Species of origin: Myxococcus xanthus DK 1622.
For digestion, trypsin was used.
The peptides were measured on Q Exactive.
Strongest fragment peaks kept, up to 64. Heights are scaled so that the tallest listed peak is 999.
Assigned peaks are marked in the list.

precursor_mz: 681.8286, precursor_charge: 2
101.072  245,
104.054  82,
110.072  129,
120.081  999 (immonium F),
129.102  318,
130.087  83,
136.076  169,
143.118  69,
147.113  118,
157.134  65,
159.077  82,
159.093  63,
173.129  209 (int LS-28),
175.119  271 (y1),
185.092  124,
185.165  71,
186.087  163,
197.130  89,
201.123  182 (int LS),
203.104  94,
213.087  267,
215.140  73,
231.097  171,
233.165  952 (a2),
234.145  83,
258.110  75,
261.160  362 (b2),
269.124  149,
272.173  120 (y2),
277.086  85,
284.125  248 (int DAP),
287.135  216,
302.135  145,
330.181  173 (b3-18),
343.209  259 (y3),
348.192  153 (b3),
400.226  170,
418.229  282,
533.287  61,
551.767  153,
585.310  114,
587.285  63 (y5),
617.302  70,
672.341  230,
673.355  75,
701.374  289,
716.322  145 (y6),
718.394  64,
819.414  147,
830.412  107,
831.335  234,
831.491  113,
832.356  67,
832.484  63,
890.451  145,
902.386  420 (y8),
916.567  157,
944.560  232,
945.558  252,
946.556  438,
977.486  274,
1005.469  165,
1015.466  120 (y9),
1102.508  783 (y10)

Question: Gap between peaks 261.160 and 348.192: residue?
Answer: The spacing comes out at 87.032. That corresponds to serine (S), residue mass 87.032.

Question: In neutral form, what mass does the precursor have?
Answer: (m/z − 1.00728) × 2 = 1361.643 Da.

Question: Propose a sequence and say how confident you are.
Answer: FLSLADEEDAPR
P(correct): 0.99
Further peaks fit a co-eluting peptide: GQTVFEPAPGGFR, 2+, precursor 681.84. Ions: b2 186.087, b3 287.135, y5 533.287, y7 701.374, y8 830.412, y9 977.486